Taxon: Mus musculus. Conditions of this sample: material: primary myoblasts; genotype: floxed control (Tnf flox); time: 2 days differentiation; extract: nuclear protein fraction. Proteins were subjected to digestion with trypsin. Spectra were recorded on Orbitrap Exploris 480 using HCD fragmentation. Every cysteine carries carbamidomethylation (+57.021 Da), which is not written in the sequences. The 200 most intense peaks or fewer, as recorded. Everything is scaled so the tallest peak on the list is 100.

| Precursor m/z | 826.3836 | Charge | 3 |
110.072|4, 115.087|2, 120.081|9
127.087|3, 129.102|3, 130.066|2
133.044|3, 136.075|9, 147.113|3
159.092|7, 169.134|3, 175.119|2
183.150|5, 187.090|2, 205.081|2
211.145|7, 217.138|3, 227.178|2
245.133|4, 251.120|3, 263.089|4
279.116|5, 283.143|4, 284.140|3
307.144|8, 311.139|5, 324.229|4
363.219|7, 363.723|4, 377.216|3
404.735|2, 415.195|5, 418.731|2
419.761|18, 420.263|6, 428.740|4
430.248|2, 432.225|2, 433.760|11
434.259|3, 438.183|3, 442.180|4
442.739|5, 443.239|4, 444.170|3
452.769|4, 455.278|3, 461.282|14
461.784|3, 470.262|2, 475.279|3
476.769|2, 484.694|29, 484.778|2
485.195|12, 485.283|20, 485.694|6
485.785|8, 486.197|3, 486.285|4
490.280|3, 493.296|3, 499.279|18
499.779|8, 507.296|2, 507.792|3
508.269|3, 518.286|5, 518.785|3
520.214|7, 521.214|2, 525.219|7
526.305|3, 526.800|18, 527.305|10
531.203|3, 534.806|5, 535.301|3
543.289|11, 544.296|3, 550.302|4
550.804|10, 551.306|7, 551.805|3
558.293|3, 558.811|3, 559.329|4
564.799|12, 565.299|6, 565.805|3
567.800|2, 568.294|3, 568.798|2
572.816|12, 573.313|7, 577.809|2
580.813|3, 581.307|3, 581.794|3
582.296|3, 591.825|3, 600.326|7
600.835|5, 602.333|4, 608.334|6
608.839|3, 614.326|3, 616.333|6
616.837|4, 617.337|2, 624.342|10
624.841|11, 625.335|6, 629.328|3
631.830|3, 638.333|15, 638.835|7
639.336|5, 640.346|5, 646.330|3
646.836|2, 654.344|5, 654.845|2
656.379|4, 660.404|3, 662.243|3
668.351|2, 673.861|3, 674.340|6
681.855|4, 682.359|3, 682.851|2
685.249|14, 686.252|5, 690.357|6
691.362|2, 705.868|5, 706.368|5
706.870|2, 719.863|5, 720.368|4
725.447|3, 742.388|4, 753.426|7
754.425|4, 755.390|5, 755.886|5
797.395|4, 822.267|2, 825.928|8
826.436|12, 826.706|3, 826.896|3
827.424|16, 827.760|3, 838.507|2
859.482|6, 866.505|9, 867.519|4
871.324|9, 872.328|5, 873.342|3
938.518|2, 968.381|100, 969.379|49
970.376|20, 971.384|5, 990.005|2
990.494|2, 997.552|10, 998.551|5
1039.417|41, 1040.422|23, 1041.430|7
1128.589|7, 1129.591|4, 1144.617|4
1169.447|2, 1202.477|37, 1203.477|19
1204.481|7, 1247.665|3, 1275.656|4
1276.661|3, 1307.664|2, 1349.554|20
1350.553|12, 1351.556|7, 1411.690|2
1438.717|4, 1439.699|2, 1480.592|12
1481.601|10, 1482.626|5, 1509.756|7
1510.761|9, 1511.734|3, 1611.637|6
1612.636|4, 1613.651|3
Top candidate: REEKPLLMMFYAPWCSMCK
Probability correct: 99%
PTMs: only the fixed ones | Elemental formula: C110H169N27O28S5 | Matched intensity: 61% | Bonds covered: 15 of 18 | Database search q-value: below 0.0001 | From protein: Protein disulfide-isomerase A5 (Pdia5, Q921X9) | Position in protein: 166-184 | Neutral mass: 2476.129 Da | Order not shown by the fragments: R1-E3, P5-L6
Peak identities:
120.081,F immonium
129.102,y1-H2O
133.044,C(cam) immonium
136.075,Y immonium
147.113,y1
159.092,W immonium
183.150,PL-CO internal
211.145,PL internal
217.138,LM-CO internal
227.178,LL internal
245.133,LM internal
251.120,MF-CO internal
263.089,MM internal
279.116,MF internal
283.143,FY-CO internal
284.140,PW internal
307.144,y2
311.139,FY internal
324.229,PLL internal
377.216,b6(2+)
415.195,b3
433.760,b7(2+)
434.259,b7(2+) M+1
438.183,y3
442.180,MFY internal
444.170,PWC internal
484.694,y7(2+)
485.195,y7(2+) M+1
485.694,y7(2+) M+2
486.197,y7(2+) M+3
490.280,b8-H2O(2+)
499.279,b8(2+)
499.779,b8(2+) M+1
520.214,y8(2+)
525.219,y4
531.203,PWCS internal
543.289,b4
544.296,b4 M+1
564.799,b9(2+)
565.299,b9(2+) M+1
565.805,b9(2+) M+2
629.328,b10-H2O(2+)
638.333,b10(2+)
638.835,b10(2+) M+1
639.336,b10(2+) M+2
662.243,PWCSM internal
685.249,y5
686.252,y5 M+1
719.863,b11(2+)
720.368,b11(2+) M+1
753.426,b6
754.425,b6 M+1
755.390,b12(2+)
755.886,b12(2+) M+1
866.505,b7
871.324,y6
872.328,y6 M+1
968.381,y7
969.379,y7 M+1
970.376,y7 M+2
971.384,y7 M+3
997.552,b8
998.551,b8 M+1
1039.417,y8
1040.422,y8 M+1
1041.430,y8 M+2
1128.589,b9
1129.591,b9 M+1
1202.477,y9
1203.477,y9 M+1
1204.481,y9 M+2
1247.665,a10
1275.656,b10
1276.661,b10 M+1
1349.554,y10
1350.553,y10 M+1
1351.556,y10 M+2
1438.717,b11
1480.592,y11
1481.601,y11 M+1
1509.756,b12
1510.761,b12 M+1
1611.637,y12
1612.636,y12 M+1
1613.651,y12 M+2